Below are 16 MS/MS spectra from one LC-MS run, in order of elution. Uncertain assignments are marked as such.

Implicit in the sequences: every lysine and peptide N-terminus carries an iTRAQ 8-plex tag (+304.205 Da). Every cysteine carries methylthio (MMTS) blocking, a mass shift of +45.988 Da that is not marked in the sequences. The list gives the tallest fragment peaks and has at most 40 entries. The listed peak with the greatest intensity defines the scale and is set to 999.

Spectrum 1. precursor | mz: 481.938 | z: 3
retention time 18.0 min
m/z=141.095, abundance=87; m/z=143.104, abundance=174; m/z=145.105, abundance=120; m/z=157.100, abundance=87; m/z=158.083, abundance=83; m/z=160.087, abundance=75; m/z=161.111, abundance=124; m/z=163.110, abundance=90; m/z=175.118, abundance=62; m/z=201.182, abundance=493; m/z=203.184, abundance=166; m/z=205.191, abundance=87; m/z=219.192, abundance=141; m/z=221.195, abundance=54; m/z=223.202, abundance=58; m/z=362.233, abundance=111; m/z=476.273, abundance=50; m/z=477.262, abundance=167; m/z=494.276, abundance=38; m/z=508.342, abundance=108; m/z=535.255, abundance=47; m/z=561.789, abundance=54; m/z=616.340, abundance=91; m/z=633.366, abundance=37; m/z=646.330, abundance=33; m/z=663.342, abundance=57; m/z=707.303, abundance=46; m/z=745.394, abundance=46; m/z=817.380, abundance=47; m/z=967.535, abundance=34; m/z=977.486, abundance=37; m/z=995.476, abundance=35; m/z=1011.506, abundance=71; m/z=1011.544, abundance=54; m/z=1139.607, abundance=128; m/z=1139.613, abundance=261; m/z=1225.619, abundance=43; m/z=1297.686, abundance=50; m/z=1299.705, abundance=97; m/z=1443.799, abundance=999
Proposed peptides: {"GDRESSGK": "high, 90%"}
Measured neutral mass: 1442.792 Da
Residues whose order the peaks leave open: E4-S6, G7-K8
Fragment ions: 362.233 b1, 477.262 b2, 508.342 y2, 616.340 b3-NH3, 633.366 b3, 967.535 y6, 1443.799 prec

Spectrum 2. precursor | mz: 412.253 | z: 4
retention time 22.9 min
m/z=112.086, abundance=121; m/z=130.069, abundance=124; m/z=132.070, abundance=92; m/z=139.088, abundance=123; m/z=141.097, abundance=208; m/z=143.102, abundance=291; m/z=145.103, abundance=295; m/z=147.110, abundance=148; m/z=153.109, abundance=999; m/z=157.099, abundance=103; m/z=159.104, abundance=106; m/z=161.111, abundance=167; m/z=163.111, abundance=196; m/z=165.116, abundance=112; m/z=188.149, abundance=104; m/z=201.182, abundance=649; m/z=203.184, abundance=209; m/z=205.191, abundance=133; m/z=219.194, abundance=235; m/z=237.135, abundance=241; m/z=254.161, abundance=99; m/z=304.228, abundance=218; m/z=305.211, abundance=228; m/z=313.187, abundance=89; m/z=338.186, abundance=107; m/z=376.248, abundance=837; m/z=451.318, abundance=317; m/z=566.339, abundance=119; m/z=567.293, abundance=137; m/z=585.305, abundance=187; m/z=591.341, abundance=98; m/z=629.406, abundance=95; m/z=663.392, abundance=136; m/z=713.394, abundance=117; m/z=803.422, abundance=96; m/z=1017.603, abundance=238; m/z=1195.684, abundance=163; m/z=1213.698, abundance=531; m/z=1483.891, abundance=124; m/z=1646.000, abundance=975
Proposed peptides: {"APRPTRPDK": "very high, 99%"}
Measured neutral mass: 1644.983 Da
Residues whose order the peaks leave open: P2-R3, P4-R6
Fragment ions: 112.086 imm R-NH3, 305.211 whole tag, 376.248 b1, 451.318 y1, 566.339 y2, 629.406 b3, 663.392 y3, 1017.603 y6, 1195.684 b8, 1646.000 prec

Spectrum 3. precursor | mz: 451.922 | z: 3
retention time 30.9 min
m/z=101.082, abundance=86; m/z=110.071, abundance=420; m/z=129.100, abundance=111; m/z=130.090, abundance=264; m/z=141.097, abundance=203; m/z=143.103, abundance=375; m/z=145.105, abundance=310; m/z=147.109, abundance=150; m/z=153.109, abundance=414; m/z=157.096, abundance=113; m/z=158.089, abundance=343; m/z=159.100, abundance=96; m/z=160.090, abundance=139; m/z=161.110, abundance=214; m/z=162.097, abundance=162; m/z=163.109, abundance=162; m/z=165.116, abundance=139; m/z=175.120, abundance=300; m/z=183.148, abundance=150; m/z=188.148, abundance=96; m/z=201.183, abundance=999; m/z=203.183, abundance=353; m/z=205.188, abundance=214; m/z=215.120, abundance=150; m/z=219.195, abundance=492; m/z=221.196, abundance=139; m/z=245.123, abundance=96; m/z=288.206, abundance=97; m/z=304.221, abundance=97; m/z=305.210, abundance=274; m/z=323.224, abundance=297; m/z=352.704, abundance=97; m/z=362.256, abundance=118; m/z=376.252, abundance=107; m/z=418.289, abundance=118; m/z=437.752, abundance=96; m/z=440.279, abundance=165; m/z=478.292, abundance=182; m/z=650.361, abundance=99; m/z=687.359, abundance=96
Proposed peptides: {"ARGDLGAFSR": "high, 90%"}
Measured neutral mass: 1352.744 Da
Residues whose order the peaks leave open: R2-D4, L5-G6, A7-S9
Fragment ions: 158.089 y1-NH3, 175.120 y1, 245.123 y2-NH3, 305.210 whole tag, 352.704 b4++, 376.252 b1, 437.752 b6++, 650.361 y6, 687.359 b4-NH3

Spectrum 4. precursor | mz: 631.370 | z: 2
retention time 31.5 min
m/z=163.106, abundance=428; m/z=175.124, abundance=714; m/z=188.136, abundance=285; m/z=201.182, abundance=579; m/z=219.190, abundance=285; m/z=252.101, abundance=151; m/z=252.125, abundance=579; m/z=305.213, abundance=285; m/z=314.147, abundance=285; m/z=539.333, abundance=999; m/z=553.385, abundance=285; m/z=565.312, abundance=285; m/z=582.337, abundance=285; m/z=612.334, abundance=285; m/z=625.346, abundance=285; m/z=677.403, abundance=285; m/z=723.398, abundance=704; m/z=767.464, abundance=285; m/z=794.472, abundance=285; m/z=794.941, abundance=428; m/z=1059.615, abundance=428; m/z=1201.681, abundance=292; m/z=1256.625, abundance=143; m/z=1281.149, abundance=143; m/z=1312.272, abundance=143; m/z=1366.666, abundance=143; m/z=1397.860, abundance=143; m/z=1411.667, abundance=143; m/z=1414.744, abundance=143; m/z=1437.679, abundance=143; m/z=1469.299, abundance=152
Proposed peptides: {"FRDGPPLR": "low, 60%"}
Measured neutral mass: 1260.725 Da
Fragment ions: 305.213 whole tag, 539.333 y5, 723.398 b3

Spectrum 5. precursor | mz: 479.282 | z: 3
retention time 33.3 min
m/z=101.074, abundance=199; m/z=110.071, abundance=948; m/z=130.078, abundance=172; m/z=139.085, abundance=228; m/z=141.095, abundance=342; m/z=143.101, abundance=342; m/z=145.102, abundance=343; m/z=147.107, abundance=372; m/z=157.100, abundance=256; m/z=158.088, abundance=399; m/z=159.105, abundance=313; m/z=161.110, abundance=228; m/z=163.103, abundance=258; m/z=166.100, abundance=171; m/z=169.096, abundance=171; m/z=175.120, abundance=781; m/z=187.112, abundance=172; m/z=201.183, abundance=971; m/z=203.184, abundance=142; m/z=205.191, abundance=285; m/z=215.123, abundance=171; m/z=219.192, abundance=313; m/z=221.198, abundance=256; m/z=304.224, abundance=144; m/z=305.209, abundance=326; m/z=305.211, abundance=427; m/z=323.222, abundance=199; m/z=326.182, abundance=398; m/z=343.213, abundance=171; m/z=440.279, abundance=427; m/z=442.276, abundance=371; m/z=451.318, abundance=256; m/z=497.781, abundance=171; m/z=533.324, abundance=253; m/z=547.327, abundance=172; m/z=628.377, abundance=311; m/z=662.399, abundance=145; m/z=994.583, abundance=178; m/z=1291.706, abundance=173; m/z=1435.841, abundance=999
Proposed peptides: {"FRAESVVPAR": "high, 90%"}
Measured neutral mass: 1434.824 Da
Residues whose order the peaks leave open: F1-E4, S5-V6, P8-A9
Fragment ions: 175.120 y1, 326.182 y3-NH3, 343.213 y3, 442.276 y4, 497.781 b6++, 547.327 b7++, 628.377 y6, 662.399 b3-NH3, 1435.841 prec

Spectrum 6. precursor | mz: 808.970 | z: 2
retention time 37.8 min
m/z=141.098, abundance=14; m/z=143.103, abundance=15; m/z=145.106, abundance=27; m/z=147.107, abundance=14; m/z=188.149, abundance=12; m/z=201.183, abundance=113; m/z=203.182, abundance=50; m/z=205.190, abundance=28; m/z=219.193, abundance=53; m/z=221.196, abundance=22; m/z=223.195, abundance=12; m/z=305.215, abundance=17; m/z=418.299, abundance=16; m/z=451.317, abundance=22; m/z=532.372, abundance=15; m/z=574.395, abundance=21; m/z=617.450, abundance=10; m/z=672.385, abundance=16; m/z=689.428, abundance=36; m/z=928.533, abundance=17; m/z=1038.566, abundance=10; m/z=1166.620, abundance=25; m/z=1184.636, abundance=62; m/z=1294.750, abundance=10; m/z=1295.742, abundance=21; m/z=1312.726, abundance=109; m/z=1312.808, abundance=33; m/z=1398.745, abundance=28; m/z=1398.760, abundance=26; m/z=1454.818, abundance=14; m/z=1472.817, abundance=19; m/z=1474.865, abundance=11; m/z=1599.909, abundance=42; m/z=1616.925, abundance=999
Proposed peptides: {"IRDWYQK": "high, 90%"}
Measured neutral mass: 1615.925 Da
Residues whose order the peaks leave open: W4-Y5
Fragment ions: 418.299 b1, 451.317 y1, 574.395 b2, 672.385 b3-NH3, 689.428 b3, 928.533 y4, 1038.566 b5, 1166.620 b6, 1616.925 prec

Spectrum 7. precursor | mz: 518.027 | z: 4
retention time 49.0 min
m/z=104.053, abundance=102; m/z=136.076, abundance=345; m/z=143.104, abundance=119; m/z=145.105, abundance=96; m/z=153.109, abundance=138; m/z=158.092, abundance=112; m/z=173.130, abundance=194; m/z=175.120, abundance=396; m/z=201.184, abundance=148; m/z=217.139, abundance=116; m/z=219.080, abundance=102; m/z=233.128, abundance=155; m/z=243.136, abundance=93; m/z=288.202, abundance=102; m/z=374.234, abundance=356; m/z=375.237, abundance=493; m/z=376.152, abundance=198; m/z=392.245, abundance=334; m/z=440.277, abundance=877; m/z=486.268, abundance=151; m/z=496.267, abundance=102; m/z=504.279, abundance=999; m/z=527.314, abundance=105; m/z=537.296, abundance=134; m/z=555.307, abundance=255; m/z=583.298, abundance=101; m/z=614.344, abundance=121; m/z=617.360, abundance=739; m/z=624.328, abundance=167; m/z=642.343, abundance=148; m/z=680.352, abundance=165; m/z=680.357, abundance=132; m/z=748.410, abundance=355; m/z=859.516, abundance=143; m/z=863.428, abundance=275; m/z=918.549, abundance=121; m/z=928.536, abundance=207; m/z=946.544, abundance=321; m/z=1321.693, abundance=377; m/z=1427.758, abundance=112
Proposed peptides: {"SYLTPVRDEEAESLR": "high, 90%"}
Measured neutral mass: 2068.079 Da
Residues whose order the peaks leave open: L3-A11
Fragment ions: 136.076 imm Y, 158.092 y1-NH3, 175.120 y1, 288.202 y2, 375.237 y3, 392.245 b1, 486.268 y4-H2O, 504.279 y4, 527.314 a2, 537.296 b2-H2O, 555.307 b2

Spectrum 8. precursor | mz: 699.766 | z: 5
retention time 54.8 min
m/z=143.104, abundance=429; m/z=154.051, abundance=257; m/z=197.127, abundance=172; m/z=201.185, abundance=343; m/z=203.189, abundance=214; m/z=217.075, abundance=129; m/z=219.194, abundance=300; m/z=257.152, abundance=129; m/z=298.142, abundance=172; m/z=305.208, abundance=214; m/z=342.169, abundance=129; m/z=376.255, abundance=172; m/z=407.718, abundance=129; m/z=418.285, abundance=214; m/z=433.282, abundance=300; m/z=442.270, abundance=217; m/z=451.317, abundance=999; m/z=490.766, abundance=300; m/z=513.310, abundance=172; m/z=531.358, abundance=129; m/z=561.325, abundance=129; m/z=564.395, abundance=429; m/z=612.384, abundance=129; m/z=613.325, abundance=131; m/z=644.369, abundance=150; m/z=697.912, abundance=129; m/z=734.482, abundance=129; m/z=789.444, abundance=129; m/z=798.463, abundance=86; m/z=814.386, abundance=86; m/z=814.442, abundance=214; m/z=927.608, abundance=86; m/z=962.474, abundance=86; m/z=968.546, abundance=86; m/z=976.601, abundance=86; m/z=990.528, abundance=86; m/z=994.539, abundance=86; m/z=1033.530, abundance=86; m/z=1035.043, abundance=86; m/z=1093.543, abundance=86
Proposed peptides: {"HAVSDPSILDSLDLNEDEREVLINNINR": "low, 60%"}
Measured neutral mass: 3493.794 Da
Fragment ions: 407.718 b5++, 442.270 b1, 490.766 b7-H2O++, 513.310 b2, 612.384 b3, 814.442 b5, 1035.043 y17++

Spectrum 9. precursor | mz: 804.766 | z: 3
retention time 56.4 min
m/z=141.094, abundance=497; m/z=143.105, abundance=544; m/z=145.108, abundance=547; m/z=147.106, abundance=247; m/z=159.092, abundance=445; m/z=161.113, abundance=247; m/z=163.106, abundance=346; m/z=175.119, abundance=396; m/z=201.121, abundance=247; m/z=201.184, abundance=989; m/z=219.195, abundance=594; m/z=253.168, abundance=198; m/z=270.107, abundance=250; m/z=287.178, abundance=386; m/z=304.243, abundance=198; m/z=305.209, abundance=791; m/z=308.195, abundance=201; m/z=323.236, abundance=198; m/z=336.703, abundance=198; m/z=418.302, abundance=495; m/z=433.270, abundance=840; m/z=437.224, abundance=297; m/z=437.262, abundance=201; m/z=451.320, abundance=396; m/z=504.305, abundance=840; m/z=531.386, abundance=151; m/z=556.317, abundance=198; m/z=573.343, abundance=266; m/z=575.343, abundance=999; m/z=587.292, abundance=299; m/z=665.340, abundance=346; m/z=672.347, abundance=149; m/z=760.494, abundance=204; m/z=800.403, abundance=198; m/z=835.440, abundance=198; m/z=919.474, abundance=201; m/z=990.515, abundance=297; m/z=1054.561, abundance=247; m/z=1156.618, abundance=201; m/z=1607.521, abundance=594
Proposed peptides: {"QAAPPIELDAVWEDIRER": "high, 90%"}
Measured neutral mass: 2411.276 Da
Residues whose order the peaks leave open: P4-D14, I15-E17
Fragment ions: 159.092 imm W, 175.119 y1, 287.178 y4++, 305.209 whole tag, 308.195 PPI internal, 433.270 b1, 504.305 b2, 556.317 y4-NH3, 573.343 y4, 575.343 b3, 800.403 y6-NH3, 919.474 y15++, 990.515 y17++

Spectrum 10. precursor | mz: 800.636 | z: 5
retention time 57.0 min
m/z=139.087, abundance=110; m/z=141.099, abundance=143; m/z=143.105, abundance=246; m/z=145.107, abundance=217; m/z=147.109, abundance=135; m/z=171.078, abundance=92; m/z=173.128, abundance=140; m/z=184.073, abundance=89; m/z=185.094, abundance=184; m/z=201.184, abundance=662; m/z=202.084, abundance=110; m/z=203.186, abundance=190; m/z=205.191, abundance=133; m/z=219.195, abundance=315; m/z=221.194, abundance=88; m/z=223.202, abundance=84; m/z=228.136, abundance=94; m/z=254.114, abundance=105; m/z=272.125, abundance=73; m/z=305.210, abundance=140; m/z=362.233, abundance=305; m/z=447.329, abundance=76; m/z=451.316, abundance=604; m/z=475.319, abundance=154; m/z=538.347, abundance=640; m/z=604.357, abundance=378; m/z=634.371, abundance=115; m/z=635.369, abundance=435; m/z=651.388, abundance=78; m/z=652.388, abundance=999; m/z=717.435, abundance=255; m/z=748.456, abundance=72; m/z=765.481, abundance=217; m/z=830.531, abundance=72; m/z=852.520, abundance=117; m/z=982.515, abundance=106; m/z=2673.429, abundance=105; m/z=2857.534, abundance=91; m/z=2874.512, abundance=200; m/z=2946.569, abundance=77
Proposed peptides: {"GIEILTDMSRPVELSDRETLLNSATTSLNSK": "high, 90%"}
Measured neutral mass: 3998.144 Da
Residues whose order the peaks leave open: T6-L21, N22-S23
Fragment ions: 305.210 whole tag, 362.233 b1, 447.329 a2, 451.316 y1, 475.319 b2, 538.347 y2, 604.357 b3, 634.371 y3-H2O, 635.369 y3-NH3, 652.388 y3, 717.435 b4, 748.456 y4-NH3, 765.481 y4, 830.531 b5, 852.520 y5, 982.515 b24+++, 2673.429 b21, 2874.512 b23

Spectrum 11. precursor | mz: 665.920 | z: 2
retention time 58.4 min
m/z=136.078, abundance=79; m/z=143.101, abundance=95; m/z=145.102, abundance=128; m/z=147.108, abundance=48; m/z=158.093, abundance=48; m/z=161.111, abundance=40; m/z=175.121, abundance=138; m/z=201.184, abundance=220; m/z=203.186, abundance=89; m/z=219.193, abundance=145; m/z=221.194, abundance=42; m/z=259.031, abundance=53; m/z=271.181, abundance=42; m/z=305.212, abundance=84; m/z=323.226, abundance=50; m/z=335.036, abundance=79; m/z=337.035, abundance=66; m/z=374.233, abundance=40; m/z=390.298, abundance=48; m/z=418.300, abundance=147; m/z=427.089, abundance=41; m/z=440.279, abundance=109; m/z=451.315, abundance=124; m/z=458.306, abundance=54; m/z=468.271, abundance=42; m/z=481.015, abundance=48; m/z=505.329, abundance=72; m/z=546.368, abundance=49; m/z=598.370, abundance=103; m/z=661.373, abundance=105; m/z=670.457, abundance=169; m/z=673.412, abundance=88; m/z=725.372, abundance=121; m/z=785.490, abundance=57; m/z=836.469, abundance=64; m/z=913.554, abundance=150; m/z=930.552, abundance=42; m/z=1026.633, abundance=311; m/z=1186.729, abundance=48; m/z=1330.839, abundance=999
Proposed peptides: {"IQDIVGILR": "very high, 99%"}
Measured neutral mass: 1329.825 Da
Residues whose order the peaks leave open: I4-V5
Fragment ions: 158.093 y1-NH3, 175.121 y1, 271.181 y2-NH3, 305.212 whole tag, 390.298 a1, 418.300 b1, 458.306 y4, 661.373 b3, 670.457 y6, 785.490 y7, 913.554 y8, 930.552 b6, 1026.633 b7-NH3, 1330.839 prec

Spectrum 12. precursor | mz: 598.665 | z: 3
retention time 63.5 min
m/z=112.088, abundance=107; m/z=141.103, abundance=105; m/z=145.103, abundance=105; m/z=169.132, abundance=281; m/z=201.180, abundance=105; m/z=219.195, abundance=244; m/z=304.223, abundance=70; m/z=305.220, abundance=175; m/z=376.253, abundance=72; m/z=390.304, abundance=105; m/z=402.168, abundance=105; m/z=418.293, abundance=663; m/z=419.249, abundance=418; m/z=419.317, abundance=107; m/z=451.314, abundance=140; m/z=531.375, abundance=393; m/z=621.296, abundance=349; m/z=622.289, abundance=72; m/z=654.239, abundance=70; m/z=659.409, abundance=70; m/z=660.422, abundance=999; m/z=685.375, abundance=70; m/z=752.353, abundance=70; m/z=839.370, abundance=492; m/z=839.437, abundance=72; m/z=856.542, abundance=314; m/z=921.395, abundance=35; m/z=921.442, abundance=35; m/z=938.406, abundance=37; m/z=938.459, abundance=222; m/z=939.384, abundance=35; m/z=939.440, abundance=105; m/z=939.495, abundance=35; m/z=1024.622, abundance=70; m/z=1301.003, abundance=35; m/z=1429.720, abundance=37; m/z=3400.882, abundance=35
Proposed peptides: {"LLEPVVSMSDMLR": "very high, 99%"}
Measured neutral mass: 1792.973 Da
Residues whose order the peaks leave open: P4-V5, S9-D10, M11-R13
Fragment ions: 112.088 imm R-NH3, 390.304 a1, 418.293 b1, 419.249 y3, 531.375 b2, 621.296 y5, 660.422 b3, 752.353 y6, 839.370 y7, 856.542 b5, 938.459 y8, 1024.622 b7-H2O

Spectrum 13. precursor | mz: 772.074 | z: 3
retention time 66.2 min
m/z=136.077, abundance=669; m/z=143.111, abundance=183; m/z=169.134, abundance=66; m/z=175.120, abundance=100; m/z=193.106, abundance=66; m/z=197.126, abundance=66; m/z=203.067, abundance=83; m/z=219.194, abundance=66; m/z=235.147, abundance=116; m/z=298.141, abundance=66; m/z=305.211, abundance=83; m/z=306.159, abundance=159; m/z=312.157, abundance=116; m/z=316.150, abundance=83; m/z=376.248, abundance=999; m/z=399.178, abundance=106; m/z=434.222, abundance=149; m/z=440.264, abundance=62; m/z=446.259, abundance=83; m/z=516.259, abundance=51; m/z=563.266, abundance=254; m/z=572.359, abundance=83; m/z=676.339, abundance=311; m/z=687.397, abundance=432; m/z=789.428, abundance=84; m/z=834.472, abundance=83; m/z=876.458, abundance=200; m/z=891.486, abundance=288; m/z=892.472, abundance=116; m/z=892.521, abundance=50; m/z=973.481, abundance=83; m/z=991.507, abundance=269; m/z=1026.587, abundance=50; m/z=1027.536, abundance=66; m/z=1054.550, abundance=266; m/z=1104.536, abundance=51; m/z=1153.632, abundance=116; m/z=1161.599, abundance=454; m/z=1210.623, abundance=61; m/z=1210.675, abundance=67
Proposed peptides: {"APVDFGYVGIDSILEQMR": "very high, 99%"}
Measured neutral mass: 2313.200 Da
Residues whose order the peaks leave open: P2-D4
Fragment ions: 136.077 imm Y, 175.120 y1, 203.067 DS internal, 298.141 IDS-H2O internal, 305.211 whole tag, 306.159 y2, 312.157 PVD internal, 316.150 IDS internal, 376.248 b1, 434.222 y3, 563.266 y4, 676.339 y5, 687.397 b4, 789.428 y6, 834.472 b5, 876.458 y7, 891.486 b6, 973.481 y8-H2O, 991.507 y8, 1054.550 b7, 1153.632 b8, 1161.599 y10, 1210.623 b9

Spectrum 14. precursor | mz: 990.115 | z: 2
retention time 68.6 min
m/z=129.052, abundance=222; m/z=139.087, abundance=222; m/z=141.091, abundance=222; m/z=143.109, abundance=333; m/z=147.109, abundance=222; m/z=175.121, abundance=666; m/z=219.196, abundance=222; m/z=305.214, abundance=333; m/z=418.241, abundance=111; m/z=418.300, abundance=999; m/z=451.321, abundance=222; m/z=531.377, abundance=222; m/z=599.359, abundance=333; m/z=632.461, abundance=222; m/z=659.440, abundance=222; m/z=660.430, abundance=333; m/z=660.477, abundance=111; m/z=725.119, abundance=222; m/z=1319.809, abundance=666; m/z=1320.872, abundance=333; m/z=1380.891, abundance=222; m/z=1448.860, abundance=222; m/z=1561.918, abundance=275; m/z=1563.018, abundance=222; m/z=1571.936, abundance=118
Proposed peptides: {"ILEPGLNILIPVLDR": "high, 90%"}
Measured neutral mass: 1978.215 Da
Residues whose order the peaks leave open: P4-I10, P11-D14
Fragment ions: 175.121 y1, 305.214 whole tag, 418.300 b1, 531.377 b2, 599.359 y5, 660.430 b3, 1319.809 y12, 1380.891 b10, 1448.860 y13, 1561.918 y14

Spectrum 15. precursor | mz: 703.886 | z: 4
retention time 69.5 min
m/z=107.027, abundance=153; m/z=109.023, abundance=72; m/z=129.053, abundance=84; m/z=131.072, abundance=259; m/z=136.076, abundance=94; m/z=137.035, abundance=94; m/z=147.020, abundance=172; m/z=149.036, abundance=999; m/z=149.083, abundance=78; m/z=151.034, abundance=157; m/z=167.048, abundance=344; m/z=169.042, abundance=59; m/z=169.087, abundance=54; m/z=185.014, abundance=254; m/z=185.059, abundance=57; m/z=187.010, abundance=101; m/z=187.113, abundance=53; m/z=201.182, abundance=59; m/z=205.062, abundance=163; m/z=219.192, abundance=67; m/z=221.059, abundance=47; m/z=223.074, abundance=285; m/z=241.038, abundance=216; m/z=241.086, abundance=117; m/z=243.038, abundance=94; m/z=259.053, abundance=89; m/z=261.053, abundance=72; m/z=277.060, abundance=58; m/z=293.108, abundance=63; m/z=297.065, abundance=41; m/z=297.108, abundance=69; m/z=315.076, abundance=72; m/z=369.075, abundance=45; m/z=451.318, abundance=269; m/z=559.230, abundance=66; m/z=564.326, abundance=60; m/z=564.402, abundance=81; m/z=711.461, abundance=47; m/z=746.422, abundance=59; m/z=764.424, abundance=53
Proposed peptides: {"STAISLFYELSENDLNFIK": "low, 60%"}
Measured neutral mass: 2811.515 Da
Fragment ions: 136.076 imm Y, 451.318 y1, 564.326 b3, 564.402 y2, 711.461 y3, 746.422 b5-H2O

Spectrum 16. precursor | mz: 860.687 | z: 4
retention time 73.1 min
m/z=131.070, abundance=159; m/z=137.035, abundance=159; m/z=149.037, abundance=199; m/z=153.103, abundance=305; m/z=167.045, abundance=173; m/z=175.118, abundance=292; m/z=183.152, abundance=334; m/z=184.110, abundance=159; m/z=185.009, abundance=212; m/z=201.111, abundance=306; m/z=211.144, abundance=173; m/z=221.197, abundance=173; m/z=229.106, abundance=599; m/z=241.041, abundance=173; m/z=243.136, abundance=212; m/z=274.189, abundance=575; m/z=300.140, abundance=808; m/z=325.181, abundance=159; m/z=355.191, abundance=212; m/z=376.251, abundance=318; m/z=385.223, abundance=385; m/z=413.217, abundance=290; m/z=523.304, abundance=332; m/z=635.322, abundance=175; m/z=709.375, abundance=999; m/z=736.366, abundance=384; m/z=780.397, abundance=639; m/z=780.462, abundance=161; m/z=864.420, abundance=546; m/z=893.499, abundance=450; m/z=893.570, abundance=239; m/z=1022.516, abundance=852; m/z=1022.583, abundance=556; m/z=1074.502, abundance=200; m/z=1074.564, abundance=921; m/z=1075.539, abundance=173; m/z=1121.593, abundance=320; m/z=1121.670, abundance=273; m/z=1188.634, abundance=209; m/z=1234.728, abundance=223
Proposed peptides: {"AFADALEVIPMALSENSGMNPIQTMTEVR": "high, 90%"}
Measured neutral mass: 3438.719 Da
Residues whose order the peaks leave open: F2-D4, A5-L6, E7-V8, I9-N20, P21-I22, M25-E27
Fragment ions: 175.118 y1, 274.189 y2, 300.140 PMA internal, 376.251 b1, 385.223 y3-H2O, 413.217 IPMA internal, 635.322 y5, 709.375 b4, 736.366 y6, 864.420 y7, 893.499 b6, 1074.564 y9, 1121.593 b8

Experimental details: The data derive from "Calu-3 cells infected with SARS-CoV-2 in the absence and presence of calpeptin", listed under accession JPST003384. This sample is of Homo sapiens origin. Sample conditions: strain: Calu-3; material: cells. Cleavage enzyme: trypsin. Which instrument? TripleTOF 5600.